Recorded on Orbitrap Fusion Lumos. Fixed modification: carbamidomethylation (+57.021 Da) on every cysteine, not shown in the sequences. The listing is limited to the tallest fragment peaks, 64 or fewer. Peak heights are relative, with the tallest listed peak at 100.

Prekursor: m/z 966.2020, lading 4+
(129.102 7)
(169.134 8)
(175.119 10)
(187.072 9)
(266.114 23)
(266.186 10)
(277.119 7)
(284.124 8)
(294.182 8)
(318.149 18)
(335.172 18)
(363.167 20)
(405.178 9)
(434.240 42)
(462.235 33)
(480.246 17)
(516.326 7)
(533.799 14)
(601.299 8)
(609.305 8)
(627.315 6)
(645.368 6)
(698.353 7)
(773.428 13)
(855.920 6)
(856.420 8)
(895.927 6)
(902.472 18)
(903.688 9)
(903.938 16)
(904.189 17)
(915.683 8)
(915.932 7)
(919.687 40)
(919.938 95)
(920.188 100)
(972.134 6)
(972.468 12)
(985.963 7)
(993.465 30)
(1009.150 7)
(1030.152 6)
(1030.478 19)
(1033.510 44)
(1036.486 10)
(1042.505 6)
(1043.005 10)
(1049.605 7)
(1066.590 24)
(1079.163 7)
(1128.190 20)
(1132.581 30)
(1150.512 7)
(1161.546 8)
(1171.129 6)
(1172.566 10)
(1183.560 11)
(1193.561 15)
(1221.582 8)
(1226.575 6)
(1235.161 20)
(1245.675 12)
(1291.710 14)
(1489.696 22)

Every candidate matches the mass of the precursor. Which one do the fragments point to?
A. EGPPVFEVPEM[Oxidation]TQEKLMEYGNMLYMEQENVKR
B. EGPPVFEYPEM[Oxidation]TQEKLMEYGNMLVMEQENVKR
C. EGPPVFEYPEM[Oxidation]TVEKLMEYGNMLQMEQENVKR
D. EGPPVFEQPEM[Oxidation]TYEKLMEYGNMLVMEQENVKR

Best fit: D
Series b and y, matched ions: 13 for A, 18 for B, 14 for C and 20 for D.

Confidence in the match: 95%
Labelled peaks: 175.119 y1, 187.072 b2, 266.114 b3-H2O, 284.124 b3, 294.182 int PPV, 363.167 b4-H2O, 405.178 int FEQ, 462.235 b5-H2O, 480.246 b5, 516.326 y4, 601.299 int PVFEQ, 609.305 b6-H2O, 627.315 b6, 645.368 y5, 698.353 int PPVFEQ, 773.428 y6, 855.920 y14++, 856.420 y14++ M+1, 902.472 y7, 919.687 y30++++, 919.938 y30++++ M+1, 920.188 y30++++ M+2, 985.963 y16++, 993.465 y24+++, 1033.510 y8, 1042.505 y17++, 1043.005 y17++ M+1, 1079.163 y26+++, 1128.190 y27+++, 1132.581 y9, 1193.561 y29+++, 1245.675 y10, 1489.696 y24++